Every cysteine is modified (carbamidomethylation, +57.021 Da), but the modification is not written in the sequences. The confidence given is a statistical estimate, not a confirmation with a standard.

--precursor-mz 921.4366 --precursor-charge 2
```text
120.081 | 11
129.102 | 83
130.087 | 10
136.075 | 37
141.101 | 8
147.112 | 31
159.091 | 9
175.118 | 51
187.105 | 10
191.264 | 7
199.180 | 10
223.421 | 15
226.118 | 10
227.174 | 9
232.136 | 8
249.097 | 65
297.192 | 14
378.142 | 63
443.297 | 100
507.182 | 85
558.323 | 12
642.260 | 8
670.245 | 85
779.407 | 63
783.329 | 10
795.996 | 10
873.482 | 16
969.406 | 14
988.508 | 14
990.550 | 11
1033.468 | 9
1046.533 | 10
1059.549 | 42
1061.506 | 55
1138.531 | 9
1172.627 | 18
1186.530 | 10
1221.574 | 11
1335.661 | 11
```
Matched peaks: 147.11: y1; 443.30: y4; 558.32: y5; 873.48: y8; 988.51: y9; 1059.55: y10; 1172.63: y11; 249.10: b2; 378.14: b3; 507.18: b4; 670.25: b5; 783.33: b6; 129.10: y1-18; 130.09: y1-17; 297.19: PAK internal; 136.08: Y immonium
Putative peptide: (pyro)-QHEEYIADMALDPAKK, very strong, 99%
Modified residues: cyclisation to pyroglutamate on the N-terminus | Bonds covered: 10 of 15 | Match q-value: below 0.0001 | Protein match: WD repeat-containing protein 55 (Wdr55, Q9CX97) | Observed mass: 1840.859 Da | Residues the ladder does not order: Q1-H2, M9-L11, P13-K15

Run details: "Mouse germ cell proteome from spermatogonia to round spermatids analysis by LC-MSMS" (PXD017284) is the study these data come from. Origin (species): Mus musculus. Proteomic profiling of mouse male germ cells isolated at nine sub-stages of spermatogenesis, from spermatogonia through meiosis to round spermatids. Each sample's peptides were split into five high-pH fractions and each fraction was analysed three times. Conditions of this sample: material: male germ cells; fraction: fraction 1. Digestion was done with trypsin. Run on Q Exactive HF, fragmented with HCD.